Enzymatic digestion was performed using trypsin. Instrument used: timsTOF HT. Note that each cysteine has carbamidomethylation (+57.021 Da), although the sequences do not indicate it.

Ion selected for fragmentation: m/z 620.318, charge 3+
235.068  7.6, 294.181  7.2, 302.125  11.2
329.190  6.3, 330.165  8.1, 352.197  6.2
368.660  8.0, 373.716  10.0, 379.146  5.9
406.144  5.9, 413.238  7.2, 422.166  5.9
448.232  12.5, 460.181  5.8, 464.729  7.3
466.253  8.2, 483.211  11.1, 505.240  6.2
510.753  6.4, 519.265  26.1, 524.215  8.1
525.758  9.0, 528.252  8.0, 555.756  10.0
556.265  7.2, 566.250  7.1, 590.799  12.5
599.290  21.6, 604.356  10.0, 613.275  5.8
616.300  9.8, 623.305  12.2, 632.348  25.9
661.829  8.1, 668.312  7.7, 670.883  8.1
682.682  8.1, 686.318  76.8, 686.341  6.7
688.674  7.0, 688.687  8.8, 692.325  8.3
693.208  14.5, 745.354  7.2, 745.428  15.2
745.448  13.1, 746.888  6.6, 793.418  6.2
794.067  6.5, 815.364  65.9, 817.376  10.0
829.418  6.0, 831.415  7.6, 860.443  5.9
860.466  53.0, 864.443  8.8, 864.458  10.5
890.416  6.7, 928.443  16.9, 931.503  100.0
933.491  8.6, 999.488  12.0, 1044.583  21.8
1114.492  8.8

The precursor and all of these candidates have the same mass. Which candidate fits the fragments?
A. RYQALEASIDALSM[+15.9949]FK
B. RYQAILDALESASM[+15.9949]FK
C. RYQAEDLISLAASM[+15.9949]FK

B.

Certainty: almost certain, 99%
Peak labels:
- y(2), 294.181
- y(4), 528.252
- y(5), 599.290
- y(6), 686.318
- y(7), 815.364
- y(8), 928.443
- y(8)^2+, 464.729
- y(9), 999.488
- y(10), 1114.492
- b(3), 448.232
- b(4), 519.265
- b(5), 632.348
- b(6), 745.428
- b(7), 860.466
- b(8), 931.503
- b(8)^2+, 466.253
- b(9), 1044.583
- y(6)-H2O, 668.312
- y(8)-CH4SO, 864.443
- y(12)-H2O^2+, 661.829
- a(5), 604.356
- internal LES, 330.165
- internal AILD, 413.238